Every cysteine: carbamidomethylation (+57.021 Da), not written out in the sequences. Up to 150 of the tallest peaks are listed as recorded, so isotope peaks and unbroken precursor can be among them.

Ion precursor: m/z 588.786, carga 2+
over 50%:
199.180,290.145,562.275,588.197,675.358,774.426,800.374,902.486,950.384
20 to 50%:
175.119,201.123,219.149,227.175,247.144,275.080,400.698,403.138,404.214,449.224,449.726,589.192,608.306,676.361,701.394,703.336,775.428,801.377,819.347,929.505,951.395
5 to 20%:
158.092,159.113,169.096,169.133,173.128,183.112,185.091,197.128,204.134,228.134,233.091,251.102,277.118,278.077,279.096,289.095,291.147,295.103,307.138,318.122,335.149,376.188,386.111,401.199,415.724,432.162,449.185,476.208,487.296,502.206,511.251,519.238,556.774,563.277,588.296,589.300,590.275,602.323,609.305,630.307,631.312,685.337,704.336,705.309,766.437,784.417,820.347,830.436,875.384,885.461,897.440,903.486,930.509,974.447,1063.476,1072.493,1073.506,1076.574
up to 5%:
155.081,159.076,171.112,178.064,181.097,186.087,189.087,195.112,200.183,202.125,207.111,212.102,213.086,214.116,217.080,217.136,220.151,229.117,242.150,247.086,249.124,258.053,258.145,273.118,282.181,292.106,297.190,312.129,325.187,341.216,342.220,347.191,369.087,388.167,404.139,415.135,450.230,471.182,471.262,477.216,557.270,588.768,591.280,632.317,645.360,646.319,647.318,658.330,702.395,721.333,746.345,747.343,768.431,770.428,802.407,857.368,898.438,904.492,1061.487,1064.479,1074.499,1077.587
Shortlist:
  NCQVLINCR	secure
Modifications: only the fixed ones; Chemical formula: C46H81N17O15S2; Explained intensity: 29%; Backbone bonds with an ion: 6 of 8; Neutral mass: 1175.557 Da; Stretches of unproven order: N1-C2, I6-N7
Peak identities: 158.09 = y1-NH3, 175.12 = y1, 247.09 = a2, 258.05 = b2-NH3, 275.08 = b2, 318.12 = y2-NH3, 335.15 = y2, 341.22 = int. QVL, 386.11 = b3-NH3, 388.17 = int. CQV, 403.14 = b3, 404.14 = b3 isotope, 432.16 = y3-NH3, 502.21 = b4, 562.28 = y4, 563.28 = y4 isotope, 658.33 = y5-NH3, 675.36 = y5, 676.36 = y5 isotope, 774.43 = y6, 775.43 = y6 isotope, 885.46 = y7-NH3, 902.49 = y7, 903.49 = y7 isotope, 904.49 = y7 2nd isotope

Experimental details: Protease for the digest: trypsin. Mass spectrometer Q Exactive, fragmentation HCD.